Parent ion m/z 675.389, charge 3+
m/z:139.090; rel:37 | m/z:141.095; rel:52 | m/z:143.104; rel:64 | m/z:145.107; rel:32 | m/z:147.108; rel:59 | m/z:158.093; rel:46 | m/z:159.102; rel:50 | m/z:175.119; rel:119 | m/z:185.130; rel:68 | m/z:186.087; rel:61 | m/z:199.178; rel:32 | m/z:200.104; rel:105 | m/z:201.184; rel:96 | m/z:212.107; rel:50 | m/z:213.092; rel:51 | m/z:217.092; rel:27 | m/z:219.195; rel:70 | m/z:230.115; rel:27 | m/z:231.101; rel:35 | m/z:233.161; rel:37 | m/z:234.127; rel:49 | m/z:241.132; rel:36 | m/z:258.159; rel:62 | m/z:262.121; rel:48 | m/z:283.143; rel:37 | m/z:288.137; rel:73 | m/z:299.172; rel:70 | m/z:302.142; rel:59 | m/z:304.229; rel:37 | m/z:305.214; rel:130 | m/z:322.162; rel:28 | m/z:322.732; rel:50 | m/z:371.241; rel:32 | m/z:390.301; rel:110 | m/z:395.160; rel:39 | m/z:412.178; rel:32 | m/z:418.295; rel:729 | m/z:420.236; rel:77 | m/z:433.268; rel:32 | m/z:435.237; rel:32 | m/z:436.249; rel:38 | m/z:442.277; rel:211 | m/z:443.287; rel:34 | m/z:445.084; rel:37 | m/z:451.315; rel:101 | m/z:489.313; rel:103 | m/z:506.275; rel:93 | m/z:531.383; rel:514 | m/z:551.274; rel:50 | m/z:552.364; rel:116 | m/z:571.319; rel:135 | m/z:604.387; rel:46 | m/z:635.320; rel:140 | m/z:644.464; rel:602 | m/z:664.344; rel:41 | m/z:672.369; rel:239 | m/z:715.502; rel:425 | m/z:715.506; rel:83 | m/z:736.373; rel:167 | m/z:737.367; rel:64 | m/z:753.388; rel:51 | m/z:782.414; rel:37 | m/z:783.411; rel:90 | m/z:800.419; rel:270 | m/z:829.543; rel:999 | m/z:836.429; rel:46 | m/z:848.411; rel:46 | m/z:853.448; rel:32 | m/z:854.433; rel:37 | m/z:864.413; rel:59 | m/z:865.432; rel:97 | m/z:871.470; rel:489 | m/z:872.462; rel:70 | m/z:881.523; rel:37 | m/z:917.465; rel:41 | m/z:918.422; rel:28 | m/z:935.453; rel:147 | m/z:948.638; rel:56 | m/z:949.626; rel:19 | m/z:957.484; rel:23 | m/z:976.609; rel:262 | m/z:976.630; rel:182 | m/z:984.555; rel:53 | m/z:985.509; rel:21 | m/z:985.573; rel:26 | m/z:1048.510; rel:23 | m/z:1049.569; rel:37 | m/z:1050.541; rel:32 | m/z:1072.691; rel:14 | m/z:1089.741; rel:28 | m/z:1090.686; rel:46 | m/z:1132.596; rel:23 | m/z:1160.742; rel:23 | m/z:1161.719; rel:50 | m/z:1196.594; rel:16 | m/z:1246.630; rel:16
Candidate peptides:
1. [iTRAQ8plex]-ILLANFLAQTEALM[Oxidation]R | 99%
Modifications: an iTRAQ 8-plex tag on the N-terminus and oxidation on M14
Intensity explained: 59%
Bond coverage: 13 of 14
Protein: Glucose-6-phosphate isomerase (GPI, P06744)
Protein positions: 424-438
Taxon: Homo sapiens
Stretches of unproven order: L13-M14
Ions assigned: 158.093 is y1-NH3; 175.119 is y1; 185.130 is int LA; 186.087 is int AN; 200.104 is int AQ; 230.115 is int QT; 262.121 is int NF; 299.172 is int LAN; 305.214 is cleaved tag; 371.241 is y3-CH4SO; 390.301 is a1; 418.295 is b1; 435.237 is y3; 442.277 is y4-CH4SO; 506.275 is y4; 531.383 is b2; 571.319 is y5-CH4SO; 635.320 is y5; 644.464 is b3; 672.369 is y6-CH4SO; 715.502 is b4; 736.373 is y6; 829.543 is b5; 864.413 is y7; 917.465 is y8-H2O; 918.422 is y8-NH3; 935.453 is y8; 976.609 is b6; 1072.691 is b7-NH3; 1160.742 is b8

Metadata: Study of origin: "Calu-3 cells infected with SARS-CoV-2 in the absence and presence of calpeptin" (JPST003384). The material is from Homo sapiens. Experimental condition: strain: Calu-3; material: cells. Protein digestion was performed with trypsin. The spectra were recorded on TripleTOF 5600.